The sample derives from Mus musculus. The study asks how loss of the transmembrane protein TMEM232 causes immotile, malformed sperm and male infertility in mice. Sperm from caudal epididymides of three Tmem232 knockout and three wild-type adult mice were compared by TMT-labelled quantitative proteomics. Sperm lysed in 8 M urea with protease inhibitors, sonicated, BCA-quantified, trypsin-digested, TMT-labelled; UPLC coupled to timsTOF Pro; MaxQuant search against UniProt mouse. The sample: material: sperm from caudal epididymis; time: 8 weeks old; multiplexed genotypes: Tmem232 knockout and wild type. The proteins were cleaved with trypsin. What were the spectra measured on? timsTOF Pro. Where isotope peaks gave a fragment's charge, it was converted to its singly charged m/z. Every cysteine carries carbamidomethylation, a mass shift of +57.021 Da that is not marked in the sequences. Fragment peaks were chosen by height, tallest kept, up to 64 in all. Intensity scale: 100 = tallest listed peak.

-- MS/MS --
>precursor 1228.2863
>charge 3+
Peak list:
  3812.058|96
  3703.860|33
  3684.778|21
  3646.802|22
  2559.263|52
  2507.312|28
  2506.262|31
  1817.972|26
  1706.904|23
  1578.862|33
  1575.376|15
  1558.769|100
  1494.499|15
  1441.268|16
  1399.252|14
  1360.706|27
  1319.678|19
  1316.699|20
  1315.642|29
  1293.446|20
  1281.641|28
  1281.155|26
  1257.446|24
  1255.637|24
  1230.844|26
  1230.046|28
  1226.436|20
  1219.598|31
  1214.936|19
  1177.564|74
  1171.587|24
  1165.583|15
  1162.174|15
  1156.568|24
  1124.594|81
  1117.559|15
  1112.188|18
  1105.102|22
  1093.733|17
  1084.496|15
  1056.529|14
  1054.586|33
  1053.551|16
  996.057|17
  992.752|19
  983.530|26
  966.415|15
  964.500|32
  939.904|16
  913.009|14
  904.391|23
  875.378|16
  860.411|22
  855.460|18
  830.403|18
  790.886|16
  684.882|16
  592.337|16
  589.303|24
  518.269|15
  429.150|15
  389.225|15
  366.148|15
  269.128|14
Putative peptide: LAGSEPSLVQAAPGQAVQLFCPGNIPSEFQAGWQK
Confidence: 0.60
Observed mass: 3681.837 Da
Peak labels: y14 1558.77, b12 1124.59, y10 1177.56, y23 2559.26, b10-H2O 964.50, b25 2506.26, y24++ 1315.64, b19 1817.97, y5 589.30, b11 1053.55, y4 518.27